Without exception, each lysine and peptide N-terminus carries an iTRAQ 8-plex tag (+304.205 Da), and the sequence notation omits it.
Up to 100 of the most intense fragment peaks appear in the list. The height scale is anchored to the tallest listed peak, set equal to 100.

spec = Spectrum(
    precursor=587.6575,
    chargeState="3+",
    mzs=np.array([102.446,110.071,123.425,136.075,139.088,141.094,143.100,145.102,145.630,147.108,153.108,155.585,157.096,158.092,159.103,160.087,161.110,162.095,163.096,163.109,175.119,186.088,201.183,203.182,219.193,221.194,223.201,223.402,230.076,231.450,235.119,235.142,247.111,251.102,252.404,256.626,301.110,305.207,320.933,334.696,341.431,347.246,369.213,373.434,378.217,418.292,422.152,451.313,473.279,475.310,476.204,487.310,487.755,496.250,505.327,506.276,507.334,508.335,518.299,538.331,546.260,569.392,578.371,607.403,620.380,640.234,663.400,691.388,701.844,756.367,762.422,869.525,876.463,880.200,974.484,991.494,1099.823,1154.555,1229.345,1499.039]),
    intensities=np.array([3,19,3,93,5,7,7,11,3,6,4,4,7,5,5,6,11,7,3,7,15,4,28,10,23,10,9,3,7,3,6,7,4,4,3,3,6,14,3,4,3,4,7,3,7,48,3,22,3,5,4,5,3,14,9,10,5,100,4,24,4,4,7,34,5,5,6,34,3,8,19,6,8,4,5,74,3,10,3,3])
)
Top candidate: LSGEANDYVGK
How sure: almost certain, 99%
Monoisotopic mass: 1759.9566 Da
Intensity explained: 52%
Protein's organism: Phaeodactylum tricornutum
Residues the ladder does not order: G3-E4
Fragment matches: imm(Y) 136.08, internal-VG 157.10, internal-ND 230.08, internal-AND 301.11, b1 418.29, y1 451.31, b2-H2O 487.31, b2 505.33, y2 508.34, y3 607.40, b4 691.39, b5 762.42, b6 876.46, b7 991.49, b8 1154.56

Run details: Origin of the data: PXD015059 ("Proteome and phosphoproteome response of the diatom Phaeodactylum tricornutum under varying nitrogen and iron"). Sample: Phaeodactylum tricornutum. Experimental condition: material: cells. Digestion: trypsin. Measured on LTQ Orbitrap Velos.